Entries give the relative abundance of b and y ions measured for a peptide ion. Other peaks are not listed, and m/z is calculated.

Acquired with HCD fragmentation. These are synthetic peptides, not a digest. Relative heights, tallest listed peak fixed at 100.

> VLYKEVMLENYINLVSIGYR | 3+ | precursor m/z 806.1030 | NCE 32
921.515:100 <y8>
694.388:68 <y6>
595.320:64 <y5>
1034.599:41 <y9>
863.470:27 <b7>
807.472:25 <y7>
395.204:22 <y3>
213.160:21 <b2>
1219.639:17 <b10>
976.554:17 <b8>
732.429:14 <b6>
633.361:12 <b5>
691.855:12 <b11(2+)>
508.288:12 <y4>
1105.596:12 <b9>
175.119:12 <y1>
610.323:9 <b10(2+)>
338.182:5 <y2>

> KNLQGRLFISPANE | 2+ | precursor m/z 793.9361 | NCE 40
262.103:100 <y2>
430.193:92 <y4>
957.563:59 <b8>
697.410:45 <b6>
148.060:44 <y1>
1157.679:37 <b10>
1103.584:32 <y10>
243.145:31 <b2>
333.140:21 <y3>
517.225:21 <y5>
1070.647:21 <b9>
579.343:19 <b10(2+)>
1231.643:19 <y11>
1344.727:18 <y12>
479.285:18 <b8(2+)>
810.494:14 <b7>
1458.770:12 <y13>
356.229:12 <b3>
484.288:10 <b4>

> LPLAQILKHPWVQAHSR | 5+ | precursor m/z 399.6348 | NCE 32
211.144:100 <b2>
399.210:66 <y3>
598.306:62 <y5>
697.374:55 <y6>
980.506:52 <y8>
490.757:47 <y8(2+)>
470.247:45 <y4>
327.507:39 <y8(3+)>
175.119:30 <y1>
200.107:28 <y5(3+)>
262.151:22 <y2>
442.230:16 <y7(2+)>
559.286:16 <y9(2+)>
523.324:15 <b5>
349.191:11 <y6(2+)>
324.228:9 <b3>
679.876:7 <y11(2+)>
736.418:7 <y12(2+)>
623.334:6 <y10(2+)>
636.408:6 <b6>
1117.565:6 <y9>
373.193:6 <y9(3+)>
453.586:5 <y11(3+)>
299.656:5 <y5(2+)>
371.238:4 <b10(3+)>
235.627:3 <y4(2+)>
395.265:3 <b4>
835.966:3 <y14(2+)>
557.646:2 <y14(3+)>

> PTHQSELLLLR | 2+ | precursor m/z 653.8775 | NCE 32
554.827:100 <y9(2+)>
843.530:70 <y7>
971.588:66 <y8>
605.351:27 <y10(2+)>
175.119:19 <y1>
1108.647:13 <y9>
627.455:13 <y5>
756.498:12 <y6>
336.167:9 <b3>
401.287:7 <y3>
514.371:7 <y4>
464.225:7 <b4>
199.108:6 <b2>
288.203:6 <y2>
1209.695:5 <y10>
906.468:4 <b8>
793.384:3 <b7>
551.257:3 <b5>
680.300:2 <b6>

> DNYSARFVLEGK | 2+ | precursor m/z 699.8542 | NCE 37
204.134:100 <y2>
230.077:54 <b2>
953.448:31 <b8>
147.113:30 <y1>
1006.568:29 <y9>
1195.574:27 <b10>
1066.532:24 <b9>
707.311:21 <b6>
333.177:20 <y3>
854.379:19 <b7>
446.261:15 <y4>
1169.631:12 <y10>
919.536:10 <y8>
1252.596:8 <b11>
393.140:6 <b3>
642.341:6 <y11(2+)>
585.319:4 <y10(2+)>
848.499:4 <y7>
354.159:3 <b6(2+)>
692.398:3 <y6>
480.173:3 <b4>
503.788:2 <y9(2+)>
545.329:2 <y5>
427.693:2 <b7(2+)>
551.210:1 <b5>

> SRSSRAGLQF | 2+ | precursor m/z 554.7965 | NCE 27
472.257:100 <b9(2+)>
166.086:95 <y1>
865.453:61 <y8>
408.228:34 <b8(2+)>
244.140:26 <b2>
294.145:23 <y2>
778.421:16 <y7>
464.250:15 <y4>
511.281:14 <y9(2+)>
287.656:11 <b5(2+)>
323.175:10 <b6(2+)>

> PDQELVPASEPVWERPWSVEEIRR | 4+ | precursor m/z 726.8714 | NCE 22
741.715:100 <y18(3+)>
682.341:26 <b6>
774.738:25 <y19(3+)>
583.272:12 <b5>
812.432:12 <y20(3+)>
341.146:9 <b3>
470.188:8 <b4>
855.447:8 <y21(3+)>
613.660:5 <y14(3+)>
898.133:4 <y22(3+)>
213.087:4 <b2>
936.475:4 <y23(3+)>
709.364:4 <y17(3+)>
1112.069:2 <y18(2+)>
919.987:2 <y14(2+)>
685.685:2 <y16(3+)>
175.119:1 <y1>
443.246:1 <y10(3+)>
287.177:1 <y4(2+)>
222.656:1 <y3(2+)>
728.886:1 <y11(2+)>

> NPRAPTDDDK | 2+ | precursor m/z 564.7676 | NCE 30
262.140:100 <y2>
867.396:62 <b8>
147.113:29 <y1>
982.422:16 <b9>
377.167:6 <y3>
507.746:6 <y9(2+)>
752.369:5 <b7>
917.432:1 <y8>
212.103:1 <b2>

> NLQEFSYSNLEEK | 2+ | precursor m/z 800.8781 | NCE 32
969.452:100 <y8>
1116.521:90 <y9>
719.357:80 <y6>
356.193:77 <b3>
228.134:65 <b2>
1245.563:63 <y10>
882.420:54 <y7>
632.325:32 <y5>
276.155:30 <y2>
405.198:29 <y3>
518.282:28 <y4>
485.230:27 <y8(2+)>
485.235:27 <b4>
1373.622:26 <y11>
147.113:15 <y1>
558.764:2 <y9(2+)>
441.714:1 <y7(2+)>